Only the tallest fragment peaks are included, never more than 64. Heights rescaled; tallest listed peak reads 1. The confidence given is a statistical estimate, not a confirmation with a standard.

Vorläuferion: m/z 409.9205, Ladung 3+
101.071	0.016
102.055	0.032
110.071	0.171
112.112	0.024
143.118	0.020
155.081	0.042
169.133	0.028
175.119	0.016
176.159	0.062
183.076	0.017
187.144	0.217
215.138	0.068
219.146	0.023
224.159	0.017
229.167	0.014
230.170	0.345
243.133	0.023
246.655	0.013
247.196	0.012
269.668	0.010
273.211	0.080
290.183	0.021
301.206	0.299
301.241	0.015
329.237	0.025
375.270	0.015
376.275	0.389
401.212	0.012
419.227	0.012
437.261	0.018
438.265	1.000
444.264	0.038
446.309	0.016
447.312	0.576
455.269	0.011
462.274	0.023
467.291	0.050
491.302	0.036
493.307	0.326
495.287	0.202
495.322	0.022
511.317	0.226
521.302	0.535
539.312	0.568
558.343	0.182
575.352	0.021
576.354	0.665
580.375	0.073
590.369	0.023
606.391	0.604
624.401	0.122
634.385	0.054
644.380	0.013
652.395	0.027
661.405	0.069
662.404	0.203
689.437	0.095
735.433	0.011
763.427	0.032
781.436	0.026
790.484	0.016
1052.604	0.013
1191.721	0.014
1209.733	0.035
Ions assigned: y1 376.275 | y2 447.312 | y2^2 224.159 | y3 576.354 | y4 689.437 | y5 790.484 | b1 301.206 | b2 438.265 | b3 539.312 | b4 652.395 | b5 781.436 | y3-H2O 558.343 | y6-H2O^2 455.269 | b3-H2O 521.302 | b4-H2O 634.385 | b5-H2O 763.427 | a1 273.211 | a3 511.317 | a4 624.401 | internal TI-CO 187.144 | internal TI 215.138 | internal IE 243.133 | immonium E 102.055 | immonium H 110.071 | tag ion 230.170
Call: (+229.16)-AHTIEAK(+229.16) (prob. 99%)
Modified residues: a TMT 6/10/11-plex tag on the N-terminus and a TMT 6/10/11-plex tag on K7; Chemical formula: C49[13C]8H96N12[15N]2O15; Monoisotopic mass: 1226.7389 Da; Precursor mass error: +0.7 ppm; Explained intensity: 72%; Cleavages seen: 6 of 6; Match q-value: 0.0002; Organism: Nematostella vectensis

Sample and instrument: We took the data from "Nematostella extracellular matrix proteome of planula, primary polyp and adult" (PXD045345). The material is from Nematostella vectensis. The sample: material: decellularized mesoglea (extracellular matrix). The peptides result from digestion with trypsin. The instrument used was Q Exactive.